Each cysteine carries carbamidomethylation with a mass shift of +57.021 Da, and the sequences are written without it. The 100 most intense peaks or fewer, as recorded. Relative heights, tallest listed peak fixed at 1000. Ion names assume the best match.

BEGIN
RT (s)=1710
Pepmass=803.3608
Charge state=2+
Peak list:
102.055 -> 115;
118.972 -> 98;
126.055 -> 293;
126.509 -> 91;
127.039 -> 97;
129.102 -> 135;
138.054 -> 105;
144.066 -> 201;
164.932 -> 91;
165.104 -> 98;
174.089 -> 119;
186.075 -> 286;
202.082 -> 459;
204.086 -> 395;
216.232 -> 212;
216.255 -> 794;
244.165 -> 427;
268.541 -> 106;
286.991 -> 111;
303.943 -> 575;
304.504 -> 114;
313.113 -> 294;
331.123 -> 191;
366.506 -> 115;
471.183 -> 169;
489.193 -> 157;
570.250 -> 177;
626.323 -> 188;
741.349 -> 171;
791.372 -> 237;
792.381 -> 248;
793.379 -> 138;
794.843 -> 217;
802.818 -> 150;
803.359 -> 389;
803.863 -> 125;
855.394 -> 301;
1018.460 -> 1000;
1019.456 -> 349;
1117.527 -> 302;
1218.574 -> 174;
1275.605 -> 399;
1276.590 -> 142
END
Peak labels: imm(E) (102.06); y1-H2O (129.10); a2 (174.09); b2 (202.08); y2 (244.17); b3-H2O (313.11); b3 (331.12); b5-H2O (471.18); b5 (489.19); b6-H2O (570.25); y6 (626.32); y7 (741.35); p-NH3++ (794.84); p++ (803.36); p++ iso1 (803.86); y8 (855.39); y9 (1018.46); y9 iso1 (1019.46); y10 (1117.53); y11 (1218.57); y12 (1275.61)
Possible sequences:
1. NSEGTVYNDGTSHPK (very high, 99%)
Modified residues: none | Formula: C66H100N20O27 | Share of listed intensity explained: 56% | Backbone bonds with an ion: 9 of 14 | Protein's organism: Mus musculus | Precursor neutral mass: 1604.707 Da

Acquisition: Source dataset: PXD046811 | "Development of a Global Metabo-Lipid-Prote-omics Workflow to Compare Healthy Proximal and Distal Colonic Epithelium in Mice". Organism(s): Mus musculus. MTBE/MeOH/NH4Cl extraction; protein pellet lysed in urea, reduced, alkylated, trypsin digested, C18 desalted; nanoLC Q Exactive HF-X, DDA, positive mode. Sample conditions: genotype: wild type; health: healthy. The peptides result from digestion with trypsin. Instrument: Q Exactive HF-X; fragmentation: HCD.